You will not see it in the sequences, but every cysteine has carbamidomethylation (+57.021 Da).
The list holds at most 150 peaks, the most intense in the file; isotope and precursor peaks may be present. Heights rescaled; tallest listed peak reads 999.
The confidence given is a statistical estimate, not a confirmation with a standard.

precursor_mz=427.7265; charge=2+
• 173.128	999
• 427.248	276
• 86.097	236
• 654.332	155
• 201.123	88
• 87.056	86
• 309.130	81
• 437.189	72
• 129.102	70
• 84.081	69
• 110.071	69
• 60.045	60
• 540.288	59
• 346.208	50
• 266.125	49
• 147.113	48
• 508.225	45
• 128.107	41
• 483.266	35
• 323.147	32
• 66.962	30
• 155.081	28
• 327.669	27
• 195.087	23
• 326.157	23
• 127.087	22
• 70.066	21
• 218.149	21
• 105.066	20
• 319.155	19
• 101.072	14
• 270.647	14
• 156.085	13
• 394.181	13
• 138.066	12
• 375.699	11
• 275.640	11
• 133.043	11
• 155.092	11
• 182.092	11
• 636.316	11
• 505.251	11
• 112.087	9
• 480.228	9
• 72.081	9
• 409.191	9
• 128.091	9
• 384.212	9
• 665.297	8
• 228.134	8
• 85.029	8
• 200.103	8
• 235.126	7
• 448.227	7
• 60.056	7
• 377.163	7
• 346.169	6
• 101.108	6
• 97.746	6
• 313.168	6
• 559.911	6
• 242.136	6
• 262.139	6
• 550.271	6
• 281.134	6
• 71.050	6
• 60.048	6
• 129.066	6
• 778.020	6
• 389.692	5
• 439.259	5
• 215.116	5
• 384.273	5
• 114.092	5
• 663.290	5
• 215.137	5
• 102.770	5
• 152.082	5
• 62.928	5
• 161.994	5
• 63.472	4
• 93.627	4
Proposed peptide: SINGHQAK
Match confidence: 0.99
Explained intensity: 75%
Bond coverage: 7 of 7
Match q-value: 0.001
Precursor neutral mass: 853.438 Da
Order not shown by the fragments: none
Peak labels: 60.045 a(1), 84.081 imm K-NH3, 86.097 imm L/I, 87.056 imm N, 101.072 imm Q, 101.108 imm K, 110.071 imm H, 129.102 y(1)-H2O, 147.113 y(1), 173.128 a(2), 195.087 internal GH, 200.103 internal QA, 201.123 b(2), 218.149 y(2), 228.134 internal IN, 242.136 y(4)++, 266.125 internal HQ, 270.647 y(5)++, 309.130 internal NGH, 319.155 b(6)++, 323.147 internal GHQ, 327.669 y(6)++, 346.208 y(3), 375.699 y(7)-NH3++, 384.212 y(7)++, 394.181 internal GHQA, 437.189 internal NGHQ, 483.266 y(4), 540.288 y(5), 654.332 y(6)

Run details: The sample analysed here came from Canis lupus familiaris. Recorded for this sample: strain: adipose-derived mesenchymal stem cells; material: secretome (conditioned culture medium); health: healthy donor; medium: serum-free DMEM low glucose, 48 h; extract: TCA/deoxycholate protein precipitation, trypsin digest. Peptides were produced with trypsin as the protease. Tandem mass spectra were obtained on Q Exactive Plus.